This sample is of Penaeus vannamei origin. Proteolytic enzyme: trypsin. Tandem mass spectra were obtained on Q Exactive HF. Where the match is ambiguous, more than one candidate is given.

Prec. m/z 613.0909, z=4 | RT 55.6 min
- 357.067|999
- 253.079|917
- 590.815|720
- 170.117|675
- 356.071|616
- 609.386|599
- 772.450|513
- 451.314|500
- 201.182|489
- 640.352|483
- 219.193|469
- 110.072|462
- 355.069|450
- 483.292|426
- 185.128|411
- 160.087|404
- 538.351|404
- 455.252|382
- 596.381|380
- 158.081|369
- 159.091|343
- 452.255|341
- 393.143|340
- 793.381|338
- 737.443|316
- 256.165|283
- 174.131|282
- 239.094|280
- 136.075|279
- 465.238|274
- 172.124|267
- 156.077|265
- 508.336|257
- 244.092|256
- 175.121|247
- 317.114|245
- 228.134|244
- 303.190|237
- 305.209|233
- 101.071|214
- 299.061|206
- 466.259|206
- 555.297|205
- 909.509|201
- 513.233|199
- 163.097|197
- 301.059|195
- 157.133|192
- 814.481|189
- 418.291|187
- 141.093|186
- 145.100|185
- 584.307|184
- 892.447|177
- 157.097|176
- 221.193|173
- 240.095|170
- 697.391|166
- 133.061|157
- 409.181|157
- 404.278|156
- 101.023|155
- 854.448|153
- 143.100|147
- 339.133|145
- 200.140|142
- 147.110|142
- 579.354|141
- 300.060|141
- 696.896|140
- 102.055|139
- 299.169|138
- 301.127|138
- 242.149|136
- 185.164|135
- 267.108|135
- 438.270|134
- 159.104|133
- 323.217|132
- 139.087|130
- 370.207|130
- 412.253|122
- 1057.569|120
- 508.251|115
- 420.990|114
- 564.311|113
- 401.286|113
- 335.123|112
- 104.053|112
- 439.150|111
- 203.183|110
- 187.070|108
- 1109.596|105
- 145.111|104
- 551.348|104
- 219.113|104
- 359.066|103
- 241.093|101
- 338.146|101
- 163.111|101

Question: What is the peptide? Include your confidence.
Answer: IAALNIFADQLVAAEHYASK(itraq8)
Match confidence: near certain, 99%
Close rivals: none close

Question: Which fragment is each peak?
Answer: 101.071 Q immonium, 102.055 E immonium, 110.072 H immonium, 136.075 Y immonium, 157.133 a2, 185.128 b2, 242.149 internal VAA, 256.165 b3, 299.169 internal ALN, 338.146 internal AEH, 370.207 internal AALN, 409.181 internal AAEH, 412.253 internal ALNI, 451.314 y1, 455.252 y5^2+, 466.259 b5-NH3, 483.292 b5, 538.351 y2, 555.297 y7^2+, 579.354 b6-NH3, 590.815 y8^2+, 596.381 b6, 609.386 y3, 640.352 y9^2+, 696.896 y10^2+, 772.450 y4, 814.481 b8, 909.509 y5, 1057.569 b10, 1109.596 y7

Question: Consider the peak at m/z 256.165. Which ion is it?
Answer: The peak at m/z 256.165 is b3: the first 3 residues (IAA), charge 1+.

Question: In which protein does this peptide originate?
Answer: Spectrin alpha chain (C7M84_018870, A0A3R7LUE4), residues 1449 to 1468.

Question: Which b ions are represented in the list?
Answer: b2, b3, b5, b6, b8 and b10.

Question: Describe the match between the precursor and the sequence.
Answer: Error +1.0 ppm vs. calculated m/z 613.0903.